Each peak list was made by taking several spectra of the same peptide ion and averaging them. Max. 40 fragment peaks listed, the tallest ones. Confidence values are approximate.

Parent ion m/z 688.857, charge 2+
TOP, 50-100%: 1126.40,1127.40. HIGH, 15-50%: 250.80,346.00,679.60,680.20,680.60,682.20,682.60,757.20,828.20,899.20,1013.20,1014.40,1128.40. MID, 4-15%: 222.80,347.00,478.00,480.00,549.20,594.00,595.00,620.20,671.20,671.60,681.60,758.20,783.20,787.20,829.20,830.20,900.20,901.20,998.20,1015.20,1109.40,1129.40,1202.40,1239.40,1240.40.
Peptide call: HILNAAYNTGFR
Probability correct: 0.99
Molecular formula: C62H93N19O17
Theoretical neutral mass: 1375.6997 Da
Share of listed intensity explained: 62%
Residues whose order the peaks leave open: G10-F11
Identified fragments: 346.00 b3-H2O, 478.00 b4, 480.00 y4, 549.20 b5, 594.00 y5, 595.00 y5 13C, 620.20 b6, 679.60 precursor-H2O++, 757.20 y6, 758.20 y6 13C, 783.20 b7, 828.20 y7, 829.20 y7 13C, 899.20 y8, 900.20 y8 13C, 998.20 b9, 1013.20 y9, 1109.40 y10-NH3, 1126.40 y10, 1127.40 y10 13C, 1202.40 b11, 1239.40 y11, 1240.40 y11 13C

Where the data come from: The origin of the sample is Danio rerio. Fragmentation = CID. Expect fragment mass errors of up to 0.5 m/z.